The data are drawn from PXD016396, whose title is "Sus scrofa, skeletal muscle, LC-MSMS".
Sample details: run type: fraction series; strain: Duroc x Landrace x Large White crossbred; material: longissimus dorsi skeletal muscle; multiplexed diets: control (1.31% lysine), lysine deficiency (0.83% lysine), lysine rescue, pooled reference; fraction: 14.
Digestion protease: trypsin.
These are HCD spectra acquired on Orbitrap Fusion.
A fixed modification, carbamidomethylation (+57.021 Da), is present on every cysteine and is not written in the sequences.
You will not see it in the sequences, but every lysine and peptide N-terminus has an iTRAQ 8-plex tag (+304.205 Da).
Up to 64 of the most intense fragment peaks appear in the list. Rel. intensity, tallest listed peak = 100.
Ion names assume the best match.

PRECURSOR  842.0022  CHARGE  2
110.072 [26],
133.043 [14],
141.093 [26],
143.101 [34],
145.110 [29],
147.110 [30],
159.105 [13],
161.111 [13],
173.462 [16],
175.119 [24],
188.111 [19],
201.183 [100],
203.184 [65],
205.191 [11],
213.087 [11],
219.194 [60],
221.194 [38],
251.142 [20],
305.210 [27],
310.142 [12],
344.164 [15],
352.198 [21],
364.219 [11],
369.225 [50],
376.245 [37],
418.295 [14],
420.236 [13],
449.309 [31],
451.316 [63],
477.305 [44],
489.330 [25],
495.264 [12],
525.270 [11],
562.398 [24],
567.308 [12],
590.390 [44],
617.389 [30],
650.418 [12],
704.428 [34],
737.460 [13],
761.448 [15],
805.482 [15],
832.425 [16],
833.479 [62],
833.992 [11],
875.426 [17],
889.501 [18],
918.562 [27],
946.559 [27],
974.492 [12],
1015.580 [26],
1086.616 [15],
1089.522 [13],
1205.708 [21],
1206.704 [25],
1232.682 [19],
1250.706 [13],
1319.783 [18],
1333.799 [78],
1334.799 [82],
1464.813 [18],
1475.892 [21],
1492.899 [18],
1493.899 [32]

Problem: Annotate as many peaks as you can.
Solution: 451.316 is y1 +K | 650.418 is y3 +AQ | 418.295 is b1 +L | 489.330 is b2 +A | 1232.682 is b9 | 704.428 is y4-NH3 | 946.559 is y6-H2O | 1015.580 is b7-H2O | 1086.616 is b8-H2O | 833.479 is precursor-NH3++ | 305.210 is tag ion

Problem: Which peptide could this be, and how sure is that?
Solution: LATERSAAQK, very strong, 98%

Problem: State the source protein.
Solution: Myosin-11 (A0A480XQF0), residues 1803 to 1812 (not unique: other genes encoding it, 15).

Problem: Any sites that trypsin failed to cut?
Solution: 1; cleavage was missed after R5.

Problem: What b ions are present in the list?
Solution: b1, b2 and b9.

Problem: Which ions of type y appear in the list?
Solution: y1 and y3.